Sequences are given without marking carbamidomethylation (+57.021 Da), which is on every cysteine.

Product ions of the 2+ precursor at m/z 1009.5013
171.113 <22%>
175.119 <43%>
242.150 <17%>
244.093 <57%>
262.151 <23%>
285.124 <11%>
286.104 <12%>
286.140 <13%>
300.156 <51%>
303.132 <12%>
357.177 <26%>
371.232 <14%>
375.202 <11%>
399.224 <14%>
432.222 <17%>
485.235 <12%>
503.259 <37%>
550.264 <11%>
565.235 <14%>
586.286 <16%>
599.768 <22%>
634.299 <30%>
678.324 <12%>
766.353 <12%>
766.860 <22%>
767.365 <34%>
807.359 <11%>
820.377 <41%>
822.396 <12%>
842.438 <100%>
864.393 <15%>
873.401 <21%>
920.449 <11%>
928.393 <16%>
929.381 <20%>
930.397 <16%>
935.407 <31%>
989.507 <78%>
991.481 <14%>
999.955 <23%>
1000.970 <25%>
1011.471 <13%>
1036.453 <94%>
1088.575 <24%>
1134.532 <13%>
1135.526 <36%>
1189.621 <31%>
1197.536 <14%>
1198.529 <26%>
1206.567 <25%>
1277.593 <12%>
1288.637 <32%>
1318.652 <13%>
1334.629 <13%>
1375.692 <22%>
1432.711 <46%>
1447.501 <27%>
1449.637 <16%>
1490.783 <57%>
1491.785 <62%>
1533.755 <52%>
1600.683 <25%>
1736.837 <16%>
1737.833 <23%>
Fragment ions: y1 +R 175.119 | y3 +EA 375.202 | y7 842.438 | y8 +F 989.507 | y9 +V 1088.575 | y10 +T 1189.621 | y12 +GE 1375.692 | y13 +G 1432.711 | y14 +T 1533.755 | b3 +DGA 244.093 | b4 +L 357.177 | b5 +Q 485.235 | b6 +T 586.286 | b11-H2O 1011.471 | internal-GAL 242.150
Best hit: DGALQTGGETVFPEQLEAR
Est. probability: 0.98
Mods: none
Formula: C86H136N24O32
Monoisotopic mass: 2016.9752 Da
Precursor error: +6.3 ppm
Share of listed intensity explained: 32%
Neutral mass: 2016.988 Da
Order not shown by the fragments: D1-A3, G8-E9, P13-L16, E17-A18

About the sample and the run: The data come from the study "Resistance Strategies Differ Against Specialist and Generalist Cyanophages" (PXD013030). Sample conditions: organism: Synechococcus; treatment: cyanophage infection. Proteins were digested with trypsin. Note that the data were acquired on Q Exactive with HCD fragmentation.